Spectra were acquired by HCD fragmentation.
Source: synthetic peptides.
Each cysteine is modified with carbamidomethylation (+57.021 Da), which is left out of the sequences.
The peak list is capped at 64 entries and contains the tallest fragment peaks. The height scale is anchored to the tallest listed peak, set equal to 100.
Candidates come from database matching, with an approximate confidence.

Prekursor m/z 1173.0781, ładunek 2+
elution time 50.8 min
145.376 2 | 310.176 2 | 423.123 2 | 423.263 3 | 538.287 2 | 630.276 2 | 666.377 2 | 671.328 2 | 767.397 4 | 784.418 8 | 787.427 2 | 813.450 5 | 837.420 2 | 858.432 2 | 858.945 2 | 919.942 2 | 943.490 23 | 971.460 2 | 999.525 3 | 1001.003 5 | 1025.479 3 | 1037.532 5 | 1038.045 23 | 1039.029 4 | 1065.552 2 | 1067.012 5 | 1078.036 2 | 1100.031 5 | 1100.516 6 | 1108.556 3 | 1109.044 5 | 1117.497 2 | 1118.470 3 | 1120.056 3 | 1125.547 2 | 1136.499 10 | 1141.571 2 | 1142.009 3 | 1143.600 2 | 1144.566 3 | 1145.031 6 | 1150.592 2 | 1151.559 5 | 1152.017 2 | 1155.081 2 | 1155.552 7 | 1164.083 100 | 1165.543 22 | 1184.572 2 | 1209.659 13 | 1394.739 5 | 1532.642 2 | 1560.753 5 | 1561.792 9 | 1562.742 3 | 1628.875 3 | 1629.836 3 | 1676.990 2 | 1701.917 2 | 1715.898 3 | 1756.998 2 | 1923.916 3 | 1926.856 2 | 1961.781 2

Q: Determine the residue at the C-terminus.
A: K, that is, lysine.

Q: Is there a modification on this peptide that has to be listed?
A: No, none to report.

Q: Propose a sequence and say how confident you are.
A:
- ESQDGLSSFGQPLWFKDLYK (99%)

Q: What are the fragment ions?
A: {"310.18": "y2", "423.26": "y3", "538.29": "y4", "666.38": "y5", "813.45": "y6", "999.53": "y7", "1209.66": "y9", "1394.74": "y11", "1628.88": "y13", "1715.90": "y14", "858.43": "y14^2", "943.49": "y16^2", "1001.00": "y17^2", "1108.56": "y19^2", "630.28": "b6", "1136.50": "b11", "1100.03": "b19^2", "1118.47": "b11-H2O", "1164.08": "p-H2O^2"}

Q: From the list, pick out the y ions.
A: y2, y3, y4, y5, y6, y7, y9, y11, y13, y14, y16, y17 and y19.

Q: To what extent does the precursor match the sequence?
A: The theoretical m/z is 1173.0761, which gives an error of +1.7 ppm.

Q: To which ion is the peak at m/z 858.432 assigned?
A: You are looking at y14^2 at m/z 858.432, which corresponds to the last 14 residues (SSFGQPLWFKDLYK), charge 2+.

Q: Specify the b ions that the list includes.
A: b6, b11 and b19.